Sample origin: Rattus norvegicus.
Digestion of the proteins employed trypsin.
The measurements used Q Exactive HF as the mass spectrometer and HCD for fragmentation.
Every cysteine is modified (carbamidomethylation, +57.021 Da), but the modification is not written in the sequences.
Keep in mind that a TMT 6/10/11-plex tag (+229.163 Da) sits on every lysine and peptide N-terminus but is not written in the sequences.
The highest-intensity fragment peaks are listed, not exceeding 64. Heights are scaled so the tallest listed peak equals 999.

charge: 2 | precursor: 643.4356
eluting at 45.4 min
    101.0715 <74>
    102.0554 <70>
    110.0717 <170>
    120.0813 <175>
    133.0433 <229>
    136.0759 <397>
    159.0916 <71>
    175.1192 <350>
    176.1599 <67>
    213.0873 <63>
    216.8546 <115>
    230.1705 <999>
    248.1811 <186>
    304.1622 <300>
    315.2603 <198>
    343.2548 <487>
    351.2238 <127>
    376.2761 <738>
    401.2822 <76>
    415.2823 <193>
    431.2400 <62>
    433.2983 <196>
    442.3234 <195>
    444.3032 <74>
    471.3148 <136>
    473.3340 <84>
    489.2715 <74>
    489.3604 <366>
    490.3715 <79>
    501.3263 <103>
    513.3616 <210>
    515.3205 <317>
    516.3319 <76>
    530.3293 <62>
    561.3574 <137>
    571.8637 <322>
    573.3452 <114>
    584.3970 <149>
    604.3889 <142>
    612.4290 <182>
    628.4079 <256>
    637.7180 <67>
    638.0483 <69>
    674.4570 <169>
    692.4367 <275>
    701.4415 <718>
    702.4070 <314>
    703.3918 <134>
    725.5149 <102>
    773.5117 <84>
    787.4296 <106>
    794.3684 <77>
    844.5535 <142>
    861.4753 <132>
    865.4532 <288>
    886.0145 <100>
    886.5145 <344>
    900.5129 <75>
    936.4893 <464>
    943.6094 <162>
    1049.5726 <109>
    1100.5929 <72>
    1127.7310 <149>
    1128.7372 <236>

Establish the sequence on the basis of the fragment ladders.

Precursor record: m/z 643.4356 | charge 2+ | neutral mass 1284.857 Da.

y series, C-terminal end first, starting from the mass of water plus a proton (19.018):
y1 376.2761: +357.2583 = K(+229.16)
y2 433.2983: +57.0222 = G
y3 561.3574: +128.0591 = Q
y5 773.5117: +212.1543 = perhaps L/I + V (order unknown)
y6 844.5535: +71.0418 = A
y7 943.6094: +99.0559 = V
MH+ - last y ion: 342.25 = L/I with the terminal +229.16

b-ion series, N-terminus onward, starting at 1.007 (a proton):
b1 343.2548: +342.2475 = L/I with the terminal +229.16
b2 442.3234: +99.0686 = V
b3 513.3616: +71.0382 = A
b4 612.4290: +99.0674 = V
b5 725.5149: +113.0859 = L/I
MH+ - H2O - last b ion: 542.34 = unidentified residues

The peptide comes out as LVAVLQGK, calculated mass 1284.854 Da. The ladders do not distinguish L from I.

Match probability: 0.99
Labelled peaks:
y1: 376.2761
y2: 433.2983
y3: 561.3574
y5: 773.5117
y6: 844.5535
y7: 943.6094
b1: 343.2548
b2: 442.3234
b3: 513.3616
b4: 612.4290
b5: 725.5149
a1: 315.2603
Q immonium: 101.0715
intact tag: 230.1705